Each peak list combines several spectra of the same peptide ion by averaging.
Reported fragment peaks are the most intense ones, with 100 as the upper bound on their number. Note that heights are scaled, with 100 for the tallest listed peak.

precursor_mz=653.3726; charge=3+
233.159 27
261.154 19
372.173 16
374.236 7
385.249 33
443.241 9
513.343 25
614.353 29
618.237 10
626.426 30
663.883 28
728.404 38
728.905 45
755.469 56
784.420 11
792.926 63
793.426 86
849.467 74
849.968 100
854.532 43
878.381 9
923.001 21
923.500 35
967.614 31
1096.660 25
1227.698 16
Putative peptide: IFIEEVMELVELKPLR
Confidence in the match: 99%
Formula: C91H152N20O25S
Calculated monoisotopic mass: 1957.0958 Da
Bond coverage: 13 of 15
Residues whose order the peaks leave open: P14-R16
Labelled peaks: y14^2 isotope (849.968); y13^2 isotope (793.426); y14^2 (849.467); y13^2 (792.926); y6 (755.469); y12^2 isotope (728.905); y7 (854.532); y12^2 (728.404); y15^2 isotope (923.500); y3 (385.249); y8 (967.614); y5 (626.426); y10^2 (614.353); y11^2 (663.883); a2 (233.159); y9 (1096.660); y4 (513.343); y15^2 (923.001); b2 (261.154); y10 (1227.698); internal IEE (372.173); y13-17^2 (784.420); b3 (374.236)

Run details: This one is from Zea mays. Acquired with CID fragmentation.